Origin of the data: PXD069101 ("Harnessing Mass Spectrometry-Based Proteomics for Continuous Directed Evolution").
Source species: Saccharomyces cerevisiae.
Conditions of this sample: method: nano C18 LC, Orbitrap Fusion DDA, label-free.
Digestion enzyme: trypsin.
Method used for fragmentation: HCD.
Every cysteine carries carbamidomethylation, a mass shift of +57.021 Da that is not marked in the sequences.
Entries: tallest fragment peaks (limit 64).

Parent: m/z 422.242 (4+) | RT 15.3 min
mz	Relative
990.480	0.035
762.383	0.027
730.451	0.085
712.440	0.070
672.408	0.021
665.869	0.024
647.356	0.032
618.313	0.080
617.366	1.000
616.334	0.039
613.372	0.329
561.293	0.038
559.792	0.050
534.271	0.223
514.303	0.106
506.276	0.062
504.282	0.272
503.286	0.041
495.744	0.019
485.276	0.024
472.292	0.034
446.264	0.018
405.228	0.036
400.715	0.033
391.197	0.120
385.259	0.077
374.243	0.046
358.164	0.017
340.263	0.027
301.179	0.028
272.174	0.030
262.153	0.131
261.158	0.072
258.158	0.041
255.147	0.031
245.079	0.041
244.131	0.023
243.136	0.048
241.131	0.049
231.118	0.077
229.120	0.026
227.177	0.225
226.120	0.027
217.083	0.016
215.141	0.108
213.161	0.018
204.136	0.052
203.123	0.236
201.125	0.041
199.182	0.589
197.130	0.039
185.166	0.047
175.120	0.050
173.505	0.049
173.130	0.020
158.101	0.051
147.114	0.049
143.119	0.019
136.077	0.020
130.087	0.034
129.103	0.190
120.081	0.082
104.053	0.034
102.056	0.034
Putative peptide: LEIVLKGDEKDLEGK (90%)
Modified residues: none
Chemical formula: C74H128N18O26
Theoretical neutral mass: 1684.9247 Da
Intensity explained: 14%
Cleavages seen: 9 of 14
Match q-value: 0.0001
Protein's organism: Saccharomyces cerevisiae
Peak labels: 129.103 is y(1)-H2O, 215.141 is a(2), 204.136 is y(2), 559.792 is y(10)^2, 147.114 is y(1), 243.136 is b(2), 616.334 is y(11)^2, 561.293 is y(5), 990.480 is y(9), 102.056 is E immonium, 130.087 is y(1)-NH3, 400.715 is y(7)-H2O^2, 665.869 is y(12)^2, 495.744 is y(9)^2, 446.264 is y(4)